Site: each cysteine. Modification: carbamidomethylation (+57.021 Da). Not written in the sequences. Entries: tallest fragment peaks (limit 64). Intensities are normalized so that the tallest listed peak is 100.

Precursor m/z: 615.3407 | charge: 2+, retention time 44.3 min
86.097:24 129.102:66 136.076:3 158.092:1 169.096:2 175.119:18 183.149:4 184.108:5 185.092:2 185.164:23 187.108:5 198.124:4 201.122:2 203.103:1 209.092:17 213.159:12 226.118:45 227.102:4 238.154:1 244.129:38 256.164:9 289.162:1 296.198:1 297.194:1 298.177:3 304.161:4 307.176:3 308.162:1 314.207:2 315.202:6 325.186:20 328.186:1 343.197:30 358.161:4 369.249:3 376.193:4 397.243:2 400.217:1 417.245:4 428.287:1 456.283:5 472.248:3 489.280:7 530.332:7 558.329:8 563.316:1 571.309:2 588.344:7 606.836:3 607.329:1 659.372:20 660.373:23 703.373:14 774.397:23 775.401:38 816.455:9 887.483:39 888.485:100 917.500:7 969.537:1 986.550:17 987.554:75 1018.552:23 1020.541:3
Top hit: DKVLDELLER [very strong, 99%]
Modifications: none
Molecular formula: C53H92N14O19
Precursor mass error: +0.4 ppm
Explained intensity: 38%
Bonds covered: 8 of 9
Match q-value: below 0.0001
Protein: Trigger factor (tig, A0A9R0UC52)
Location: 284-293
Organism: Amycolatopsis mediterranei
Observed mass: 1228.667 Da
Order not shown by the fragments: D1-K2
Annotation:
* 86.097 = imm(L/I)
* 158.092 = y1-NH3
* 175.119 = y1
* 226.118 = b2-H2O
* 227.102 = b2-NH3
* 244.129 = b2
* 304.161 = y2
* 315.202 = a3
* 325.186 = b3-H2O
* 328.186 = internal VLD
* 343.197 = b3
* 358.161 = internal LDE
* 400.217 = y3-NH3
* 417.245 = y3
* 428.287 = a4
* 456.283 = b4
* 530.332 = y4
* 571.309 = b5
* 659.372 = y5
* 774.397 = y6
* 887.483 = y7
* 986.550 = y8
Probable second peptide in the scan: IVTTLDVLSGGR (2+, m/z 615.86): b2 213.159, y3 289.162, b3 314.207, y4 376.193, y5 489.280, y6 588.344, y7 703.373, y8 816.455, y9 917.500, y10 1018.552

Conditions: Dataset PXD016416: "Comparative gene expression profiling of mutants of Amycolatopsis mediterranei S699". The origin of the sample is Amycolatopsis mediterranei S699. The sample: material: cells. The protease here was trypsin. The data come from Q Exactive.